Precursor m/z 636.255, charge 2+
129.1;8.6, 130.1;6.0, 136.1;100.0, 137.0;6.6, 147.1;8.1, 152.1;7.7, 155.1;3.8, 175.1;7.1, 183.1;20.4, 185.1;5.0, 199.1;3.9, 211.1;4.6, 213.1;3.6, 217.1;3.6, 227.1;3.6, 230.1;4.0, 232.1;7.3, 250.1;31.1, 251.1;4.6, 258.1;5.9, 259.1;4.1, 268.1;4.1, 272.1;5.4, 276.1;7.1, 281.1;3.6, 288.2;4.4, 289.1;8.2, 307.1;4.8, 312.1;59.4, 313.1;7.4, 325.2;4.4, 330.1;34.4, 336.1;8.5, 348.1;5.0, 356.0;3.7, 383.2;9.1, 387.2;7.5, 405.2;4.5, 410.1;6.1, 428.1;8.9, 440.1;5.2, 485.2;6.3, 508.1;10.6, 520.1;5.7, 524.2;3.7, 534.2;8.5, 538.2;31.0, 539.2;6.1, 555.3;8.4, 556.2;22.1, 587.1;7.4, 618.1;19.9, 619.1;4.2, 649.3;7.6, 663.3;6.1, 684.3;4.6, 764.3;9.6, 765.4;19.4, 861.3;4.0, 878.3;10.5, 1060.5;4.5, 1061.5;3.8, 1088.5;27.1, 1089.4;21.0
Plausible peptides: {"IS[Phospho]LNDDEEEK": "99%"}
Modified residues: phosphorylation on S2; Monoisotopic mass: 1270.4966 Da; Matched intensity: 19%; Bonds covered: 8 of 9; Precursor neutral mass: 1270.495 Da; Order not fixed by the main ion series: I1-S2
Fragment ions: y1 147.1, y2 276.1, y3 405.2, y4 534.2, y5 649.3, y5^2+ 325.2, y6 764.3, y7 878.3, b2 281.1, b4 508.1, y1-H2O 129.1, y2-H2O 258.1, y3-H2O 387.2, y7-NH3 861.3, y9-H3PO4 1060.5, b2-H3PO4 183.1, b4-H3PO4 410.1, y9-H3PO4 13C 1061.5

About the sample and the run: The sample was taken from Mus musculus. Measured on Orbitrap Fusion Lumos. Fragment m/z values are accurate only to about 0.5.